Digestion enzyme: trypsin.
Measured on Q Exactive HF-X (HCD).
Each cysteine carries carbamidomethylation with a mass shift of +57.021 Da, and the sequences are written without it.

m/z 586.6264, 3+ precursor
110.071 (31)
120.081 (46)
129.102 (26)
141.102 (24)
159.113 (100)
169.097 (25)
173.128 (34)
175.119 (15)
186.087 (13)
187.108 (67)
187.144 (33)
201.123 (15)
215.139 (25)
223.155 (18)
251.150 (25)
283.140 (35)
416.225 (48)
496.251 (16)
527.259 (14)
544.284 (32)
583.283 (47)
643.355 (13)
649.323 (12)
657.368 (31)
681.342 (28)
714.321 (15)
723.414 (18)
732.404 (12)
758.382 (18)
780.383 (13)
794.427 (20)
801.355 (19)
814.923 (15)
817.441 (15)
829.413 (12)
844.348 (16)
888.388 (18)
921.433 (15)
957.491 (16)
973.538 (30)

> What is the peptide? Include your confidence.
#1 TPTRPGLFSSMSSFSR (confidence 99%)

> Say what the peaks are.
583.283 (y5) | 120.081 (imm F) | 283.140 (y5-H2O 2+) | 801.355 (y7) | 723.414 (b7) | 888.388 (y8) | 496.251 (y4) | 714.321 (y6) | 175.119 (y1) | 780.383 (y14 2+)